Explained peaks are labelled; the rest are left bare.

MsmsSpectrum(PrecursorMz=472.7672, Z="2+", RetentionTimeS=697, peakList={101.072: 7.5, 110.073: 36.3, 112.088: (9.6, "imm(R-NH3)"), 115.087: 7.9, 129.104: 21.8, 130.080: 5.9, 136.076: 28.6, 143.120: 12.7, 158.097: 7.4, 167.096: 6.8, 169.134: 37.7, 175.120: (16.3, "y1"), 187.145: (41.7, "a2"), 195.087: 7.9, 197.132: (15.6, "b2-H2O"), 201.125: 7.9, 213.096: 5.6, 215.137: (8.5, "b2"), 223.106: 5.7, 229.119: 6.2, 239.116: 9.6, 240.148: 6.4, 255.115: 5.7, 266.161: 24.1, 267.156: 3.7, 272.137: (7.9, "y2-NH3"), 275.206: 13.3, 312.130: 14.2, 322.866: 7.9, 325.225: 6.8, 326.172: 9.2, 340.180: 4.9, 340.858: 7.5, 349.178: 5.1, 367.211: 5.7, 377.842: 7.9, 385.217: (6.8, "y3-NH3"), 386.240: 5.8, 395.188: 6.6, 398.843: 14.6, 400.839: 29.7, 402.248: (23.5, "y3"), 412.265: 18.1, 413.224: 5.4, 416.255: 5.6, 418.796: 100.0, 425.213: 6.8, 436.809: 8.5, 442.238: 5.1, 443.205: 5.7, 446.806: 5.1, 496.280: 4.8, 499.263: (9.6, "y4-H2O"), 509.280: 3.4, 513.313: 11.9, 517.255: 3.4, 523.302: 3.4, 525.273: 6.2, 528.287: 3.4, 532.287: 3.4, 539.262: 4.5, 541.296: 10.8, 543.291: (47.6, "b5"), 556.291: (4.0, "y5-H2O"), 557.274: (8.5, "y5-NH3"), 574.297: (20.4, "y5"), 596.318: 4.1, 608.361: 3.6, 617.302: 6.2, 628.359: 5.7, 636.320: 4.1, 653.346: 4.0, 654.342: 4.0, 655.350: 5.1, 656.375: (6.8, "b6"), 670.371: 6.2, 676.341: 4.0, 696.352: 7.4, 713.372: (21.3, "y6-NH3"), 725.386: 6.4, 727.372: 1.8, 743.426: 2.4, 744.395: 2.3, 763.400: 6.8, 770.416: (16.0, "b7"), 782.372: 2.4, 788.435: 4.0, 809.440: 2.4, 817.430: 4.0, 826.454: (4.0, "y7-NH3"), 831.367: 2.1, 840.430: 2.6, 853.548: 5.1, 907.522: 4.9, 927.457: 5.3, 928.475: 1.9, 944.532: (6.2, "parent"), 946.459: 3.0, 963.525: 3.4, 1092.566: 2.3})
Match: TIRGDINR
Confidence: 0.95
Close rivals: -
Chemical formula: C38H69N15O13
Mass error: -0.1 ppm
Order not fixed by the main ion series: T1-I2, G4-D5
Probable second peptide in the scan: KPVESLSYTHKK, charge 3, m/z 472.93; its peaks: b3 325.23, y3 412.27, y4 513.31, b5 541.30, y8 963.53, y9 1092.57

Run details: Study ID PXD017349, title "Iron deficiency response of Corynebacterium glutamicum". Taxon: Corynebacterium glutamicum ATCC 13032. Sample details: strain: ATCC 13032; genotype: wild type; material: cells; medium: glucose minimal medium; time: late exponential phase; treatment: regular iron; dose: 36 µM iron. Proteins were proteolysed with trypsin. Acquisition was done on TripleTOF 6600.